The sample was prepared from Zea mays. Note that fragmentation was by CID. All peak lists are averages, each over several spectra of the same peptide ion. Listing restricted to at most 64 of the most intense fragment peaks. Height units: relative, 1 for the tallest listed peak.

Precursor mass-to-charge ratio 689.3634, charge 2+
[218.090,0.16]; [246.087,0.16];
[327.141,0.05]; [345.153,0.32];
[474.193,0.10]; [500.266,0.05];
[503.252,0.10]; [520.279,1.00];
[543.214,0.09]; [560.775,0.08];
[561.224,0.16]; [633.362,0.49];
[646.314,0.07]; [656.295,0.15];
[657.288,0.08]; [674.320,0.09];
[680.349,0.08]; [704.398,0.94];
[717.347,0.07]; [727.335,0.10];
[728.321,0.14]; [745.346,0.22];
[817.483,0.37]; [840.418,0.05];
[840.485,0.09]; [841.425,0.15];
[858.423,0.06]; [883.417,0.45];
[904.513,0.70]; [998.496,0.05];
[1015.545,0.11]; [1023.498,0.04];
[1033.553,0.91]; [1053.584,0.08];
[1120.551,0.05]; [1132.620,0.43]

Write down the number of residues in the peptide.
Residue count: 12.

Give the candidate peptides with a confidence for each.
NMVESLAIPTFR [very high, 99%]

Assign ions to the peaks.
  218.090 a2
  246.087 b2
  327.141 b3-18
  345.153 b3
  474.193 b4
  503.252 y4-17
  520.279 y4
  543.214 b5-18
  561.224 b5
  633.362 y5
  656.295 b6-18
  657.288 b6-17
  680.349 p-18(2+)
  704.398 y6
  717.347 a7
  727.335 b7-18
  728.321 b7-17
  745.346 b7
  817.483 y7
  840.418 b8-18
  858.423 b8
  904.513 y8
  1015.545 y9-18
  1033.553 y9
  1132.620 y10

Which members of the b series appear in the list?
b2, b3, b4, b5, b7 and b8.

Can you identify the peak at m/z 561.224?
m/z 561.224 corresponds to b5, i.e. the first 5 residues (NMVES), charge 1+.